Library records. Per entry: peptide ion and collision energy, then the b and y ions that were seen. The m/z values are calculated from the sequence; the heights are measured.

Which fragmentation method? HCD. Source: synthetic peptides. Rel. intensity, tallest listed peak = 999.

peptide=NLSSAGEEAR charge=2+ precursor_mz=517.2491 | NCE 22
175.119	10	y1
228.134	559	b2
246.156	20	y2
315.166	80	b3
375.199	20	y3
403.686	30	y8++
460.228	50	y9++
473.235	30	b5
504.241	30	y4
561.263	200	y5
632.300	110	y6
719.332	290	y7
788.342	30	b8
806.364	999	y8

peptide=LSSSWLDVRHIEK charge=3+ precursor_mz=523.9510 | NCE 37
147.113	420	y1
201.123	450	b2
276.155	430	y2
389.239	180	y3
391.238	380	y6++
448.751	70	y7++
505.293	170	y8++
526.298	180	y4
561.267	20	b5
591.307	60	b10++
598.333	330	y9++
641.849	320	y10++
682.399	290	y5
685.365	330	y11++
728.881	490	y12++
781.468	929	y6
896.495	999	y7
1009.579	669	y8
1181.606	80	b10
1195.658	190	y9
1282.690	90	y10

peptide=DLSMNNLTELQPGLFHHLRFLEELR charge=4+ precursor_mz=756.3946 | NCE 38
175.119	500	y1
229.118	345	b2
288.203	452	y2
316.150	131	b3
606.846	107	y9++
675.375	83	y10++
748.910	83	y11++
805.452	107	y12++
806.441	107	y6
833.962	95	y13++
882.489	999	y14++
946.518	166	y15++
1003.060	95	y16++
1067.581	71	y17++
1118.105	143	y18++
1231.669	48	y20++

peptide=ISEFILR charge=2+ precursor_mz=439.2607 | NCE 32
175.119	250	y1
201.123	190	b2
288.203	140	y2
330.166	30	b3
401.287	140	y3
548.355	380	y4
677.398	999	y5

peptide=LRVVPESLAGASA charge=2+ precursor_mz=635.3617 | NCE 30
177.087	999	y2
248.124	80	y3
270.192	20	b2
305.146	90	y4
369.261	60	b3
376.183	130	y5
391.232	140	b7++
447.774	450	b8++
468.329	869	b4
483.293	659	b9++
489.267	40	y6
511.803	929	b10++
547.322	170	b11++
576.299	20	y7
590.838	170	b12++
694.425	160	b6
781.457	480	b7
802.394	170	y9
894.541	539	b8
965.578	629	b9
1022.599	519	b10
1093.636	609	b11

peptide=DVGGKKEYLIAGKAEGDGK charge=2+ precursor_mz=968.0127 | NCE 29
147.113	20	y1
204.134	240	y2
215.103	80	b2
272.124	40	b3
319.161	60	y3
329.146	90	b4
376.183	470	y4
457.241	160	b5
505.225	280	y5
576.262	529	y6
585.336	260	b6
680.385	80	b13++
704.357	110	y7
714.378	310	b7
715.904	90	b14++
739.896	80	y14++
761.379	529	y8
780.425	140	b15++
803.944	110	y15++
808.936	160	b16++
832.416	799	y9
860.965	619	y17++
866.449	999	b17++
877.441	230	b8
894.960	200	b18++
910.499	929	y18++
945.500	450	y10
990.525	330	b9
1058.584	270	y11
1103.609	470	b10
1174.647	280	b11
1221.647	330	y12
1231.668	50	b12
1350.690	360	y13
1359.763	170	b13
1430.800	80	b14
1478.785	280	y14
1559.843	150	b15
1616.864	50	b16
1731.891	30	b17

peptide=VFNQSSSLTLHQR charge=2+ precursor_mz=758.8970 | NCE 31
175.119	170	y1
247.144	270	b2
303.178	220	y2
361.187	170	b3
440.236	410	y3
489.246	80	b4
514.778	40	y9++
553.320	210	y4
576.278	40	b5
578.807	70	y10++
635.829	340	y11++
654.368	370	y5
709.363	240	y12++
767.452	230	y6
854.484	360	y7
941.516	579	y8
1028.548	999	y9
1156.607	250	y10
1214.616	30	b11
1270.650	310	y11

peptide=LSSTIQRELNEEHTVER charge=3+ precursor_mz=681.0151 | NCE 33
175.119	140	y1
201.123	180	b2
304.162	30	y2
321.172	100	y5++
385.693	20	y6++
389.203	20	b4
403.230	60	y3
450.215	20	y7++
504.278	210	y4
507.236	30	y8++
563.778	10	y9++
641.337	240	y5
706.350	60	y11++
769.384	20	b13++
770.379	300	y6
826.921	210	y13++
869.442	40	b15++
877.445	250	y14++
899.422	90	y7
915.489	50	b8
920.961	759	y15++
933.963	20	b16++
964.477	999	y16++
1013.465	80	y8
1028.573	30	b9
1142.616	30	b10
1255.591	20	y10
1271.659	30	b11
1400.702	50	b12

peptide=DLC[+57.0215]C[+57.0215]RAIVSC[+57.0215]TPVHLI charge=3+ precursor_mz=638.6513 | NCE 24
132.102	210	y1
229.118	330	b2
245.186	100	y2
289.687	150	y5++
340.211	40	y6++
353.144	80	b5++
382.245	190	y3
388.663	460	b6++
420.226	100	y7++
445.205	639	b7++
463.742	290	y8++
494.739	599	b8++
513.276	190	y9++
538.255	230	b9++
578.366	769	y5
618.270	70	b10++
679.414	549	y6
763.403	360	y13++
776.318	539	b6
839.444	390	y7
843.418	919	y14++
889.402	849	b7
926.476	999	y8
988.470	410	b8
1025.545	450	y9
1075.502	110	b9

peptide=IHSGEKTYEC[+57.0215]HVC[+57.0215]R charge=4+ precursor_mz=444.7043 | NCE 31
175.119	320	y1
251.150	899	b2
286.142	330	y4++
335.150	669	y2
338.182	110	b3
366.157	519	y5++
375.492	30	y8+++
377.198	50	b7++
430.679	240	y6++
434.218	879	y3
480.212	50	y11+++
481.222	40	b12+++
509.222	769	y12+++
512.210	999	y7++
524.246	200	b5
554.909	759	y13+++
562.734	669	y8++
571.277	529	y4
626.782	190	y9++
652.341	40	b6
719.814	50	y11++
731.308	420	y5
763.330	170	y12++
860.350	390	y6
1023.414	180	y7
1124.461	60	y8